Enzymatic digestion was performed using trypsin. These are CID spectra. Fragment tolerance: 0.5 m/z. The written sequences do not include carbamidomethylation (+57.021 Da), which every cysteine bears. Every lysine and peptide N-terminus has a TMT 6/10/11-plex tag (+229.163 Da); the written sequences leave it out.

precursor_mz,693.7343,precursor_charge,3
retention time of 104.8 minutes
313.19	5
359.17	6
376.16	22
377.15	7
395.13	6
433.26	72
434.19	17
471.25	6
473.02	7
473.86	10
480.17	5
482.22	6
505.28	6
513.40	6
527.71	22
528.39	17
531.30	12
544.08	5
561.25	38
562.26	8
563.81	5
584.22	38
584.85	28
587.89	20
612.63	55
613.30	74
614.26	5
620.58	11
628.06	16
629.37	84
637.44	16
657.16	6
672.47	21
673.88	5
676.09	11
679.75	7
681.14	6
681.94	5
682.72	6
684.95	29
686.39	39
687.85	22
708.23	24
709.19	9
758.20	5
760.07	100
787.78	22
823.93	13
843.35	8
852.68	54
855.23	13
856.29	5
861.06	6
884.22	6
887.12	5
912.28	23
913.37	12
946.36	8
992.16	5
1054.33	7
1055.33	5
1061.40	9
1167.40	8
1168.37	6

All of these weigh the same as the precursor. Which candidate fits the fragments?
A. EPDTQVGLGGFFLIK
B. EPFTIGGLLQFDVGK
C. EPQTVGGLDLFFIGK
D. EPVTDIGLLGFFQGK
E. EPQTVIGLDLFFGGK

D, that is, EPVTDIGLLGFFQGK. Totals of matched b and y ions: 5 for A, 4 for B, 6 for C, 12 for D and 8 for E.

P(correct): 0.99
Ion assignments: 376.16 -> y1, 377.15 -> y1 M+1, 433.26 -> y2, 434.19 -> y2 M+1, 471.25 -> b7 2+, 513.40 -> y7 2+, 527.71 -> b8 2+, 561.25 -> y3, 562.26 -> y3 M+1, 584.22 -> b9 2+, 613.30 -> b10 2+, 686.39 -> b11 2+, 687.85 -> precursor-H2O 3+, 708.23 -> y4, 709.19 -> y4 M+1, 760.07 -> b12 2+, 823.93 -> b13 2+, 843.35 -> b14-H2O 2+, 852.68 -> b14 2+, 855.23 -> y5, 856.29 -> y5 M+1, 861.06 -> y14 2+, 884.22 -> b6, 912.28 -> y6, 913.37 -> y6 M+1, 1054.33 -> b8, 1055.33 -> b8 M+1, 1167.40 -> b9, 1168.37 -> b9 M+1